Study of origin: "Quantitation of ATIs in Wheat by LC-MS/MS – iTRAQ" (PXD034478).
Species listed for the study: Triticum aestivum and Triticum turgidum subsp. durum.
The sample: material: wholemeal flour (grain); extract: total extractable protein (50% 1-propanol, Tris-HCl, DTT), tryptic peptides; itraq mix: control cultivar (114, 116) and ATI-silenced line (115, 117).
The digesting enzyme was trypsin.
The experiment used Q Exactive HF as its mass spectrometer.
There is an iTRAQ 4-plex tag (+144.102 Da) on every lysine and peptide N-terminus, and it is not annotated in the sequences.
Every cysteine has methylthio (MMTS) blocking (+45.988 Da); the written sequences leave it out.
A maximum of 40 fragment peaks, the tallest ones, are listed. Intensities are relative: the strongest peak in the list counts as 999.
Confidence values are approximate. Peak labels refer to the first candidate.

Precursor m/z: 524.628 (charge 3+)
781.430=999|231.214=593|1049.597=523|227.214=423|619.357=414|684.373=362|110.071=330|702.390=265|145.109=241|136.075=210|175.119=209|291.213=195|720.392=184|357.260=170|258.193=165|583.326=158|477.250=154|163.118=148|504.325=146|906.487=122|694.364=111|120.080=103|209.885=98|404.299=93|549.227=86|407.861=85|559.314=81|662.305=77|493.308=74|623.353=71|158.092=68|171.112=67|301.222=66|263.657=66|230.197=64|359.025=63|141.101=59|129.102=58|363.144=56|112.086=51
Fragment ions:
175.12: y1 +R
263.66: y4++ +HTL
583.33: y5 +G
684.37: y6 +T
781.43: y7 +P
477.25: y9++ +TA
258.19: b1 +I
357.26: b2 +V
504.33: b3 +F
619.36: b4 +D
720.39: b5 +T
158.09: y1-NH3
702.39: b5-H2O
230.20: a1
110.07: imm(H)
112.09: imm(R-NH3)
120.08: imm(F)
145.11: intact tag
Best candidate: IVFDTAPTGHTLR
Probability: 99%
Modifications: only the fixed ones | Molecular formula: C68[13C]3H114N19[15N]O20 | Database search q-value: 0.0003 | Order taken from the database: H10-L12